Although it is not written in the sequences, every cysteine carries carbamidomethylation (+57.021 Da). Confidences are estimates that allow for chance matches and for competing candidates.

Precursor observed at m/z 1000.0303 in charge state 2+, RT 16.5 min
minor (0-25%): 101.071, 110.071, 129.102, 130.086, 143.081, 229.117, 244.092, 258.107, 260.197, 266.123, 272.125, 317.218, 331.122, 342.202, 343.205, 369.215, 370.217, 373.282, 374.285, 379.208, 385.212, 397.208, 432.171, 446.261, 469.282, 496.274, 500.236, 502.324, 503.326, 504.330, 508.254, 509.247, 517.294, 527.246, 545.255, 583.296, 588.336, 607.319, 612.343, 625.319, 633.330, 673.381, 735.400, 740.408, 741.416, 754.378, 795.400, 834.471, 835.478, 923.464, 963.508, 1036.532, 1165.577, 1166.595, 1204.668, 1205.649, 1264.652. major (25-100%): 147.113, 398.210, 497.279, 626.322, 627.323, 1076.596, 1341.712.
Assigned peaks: 147.11 is y1+, 260.20 is y2+, 317.22 is y3+, 446.26 is y4+, 517.29 is y5+, 588.34 is y6+, 735.40 is y7+, 834.47 is y8+, 963.51 is y9+, 1076.60 is y10+, 1204.67 is y11+, 1341.71 is y12+, 432.17 is b4+, 545.26 is b5+, 795.40 is b7+, 923.46 is b8+, 1036.53 is b9+, 1165.58 is b10+, 583.30 is b10++, 1264.65 is b11+, 129.10 is y1-H2O+, 130.09 is y1-NH3+, 527.25 is b5-H2O+, 258.11 is AEG internal, 272.13 is AAE internal, 331.12 is SQD internal, 342.20 is DLI internal, 379.21 is IHQ internal, 508.25 is HQLE internal, 101.07 is imm Q, 110.07 is imm H
Leading candidate: TSQDLIHQLEVFAAEGLK
Reliability: 0.99
Molecular formula: C89H143N23O29; Monoisotopic mass: 1998.0422 Da; Error: +1.9 ppm; Share of listed intensity explained: 44%; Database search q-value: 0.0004; Measured neutral mass: 1998.046 Da; Order not shown by the fragments: T1-D4

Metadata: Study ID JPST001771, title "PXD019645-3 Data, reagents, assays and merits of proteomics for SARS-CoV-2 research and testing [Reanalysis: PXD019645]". Sample details: material: cells. The digest was prepared with trypsin. Instrument: Orbitrap Fusion Lumos.